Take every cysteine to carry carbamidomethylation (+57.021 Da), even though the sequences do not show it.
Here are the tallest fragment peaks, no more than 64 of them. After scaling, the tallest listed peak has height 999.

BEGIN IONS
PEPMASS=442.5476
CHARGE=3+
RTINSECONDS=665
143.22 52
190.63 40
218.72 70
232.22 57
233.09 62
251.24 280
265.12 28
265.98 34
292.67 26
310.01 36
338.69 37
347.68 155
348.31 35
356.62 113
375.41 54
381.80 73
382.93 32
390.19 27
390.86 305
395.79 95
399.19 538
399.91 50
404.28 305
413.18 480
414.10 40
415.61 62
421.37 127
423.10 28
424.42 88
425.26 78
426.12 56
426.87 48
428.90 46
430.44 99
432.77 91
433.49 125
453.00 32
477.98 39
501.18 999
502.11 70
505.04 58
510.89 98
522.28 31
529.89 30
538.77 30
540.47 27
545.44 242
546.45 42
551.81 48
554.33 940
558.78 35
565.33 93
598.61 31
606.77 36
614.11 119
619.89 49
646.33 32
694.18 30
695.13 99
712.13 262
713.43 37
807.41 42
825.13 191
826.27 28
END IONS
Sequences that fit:
1. SMGHNGQIPEGAK, probability 0.99
Molecular formula: C54H88N18O19S | Mass error: +1.2 ppm | Bonds covered: 6 of 12 | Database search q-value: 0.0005 | Source protein: 6-phospho-beta-glucosidase (C8U37_11658, A0A2T5IFV2) | Location: 60-72 | Organism: Trichococcus patagoniensis | Neutral mass: 1324.621 Da | Residues the ladder does not order: G3-G6, E10-K13
Ion assignments:
ion	m/z
y5	501.18
y11++	554.33
b8++ or b4	413.18
y4	404.28
y5++	251.24
b7	712.13
b8	825.13
b7-H2O++	347.68
y6	614.11
b7++	356.62
b7-NH3	695.13
y5 M+1	502.11
y12++	619.89
b8 M+1	826.27
b6++	292.67

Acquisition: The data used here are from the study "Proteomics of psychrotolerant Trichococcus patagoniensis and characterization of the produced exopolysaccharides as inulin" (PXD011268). The sample derives from Trichococcus patagoniensis. The sample: strain: DSM 18806T; material: cells; treatment: growth at 30 °C; extract: French press lysate, in-gel tryptic digest; fraction: gel slice b. The digestion used trypsin. Instrument = LTQ Orbitrap; fragmentation = CID. Expect fragment mass errors of up to 0.5 m/z.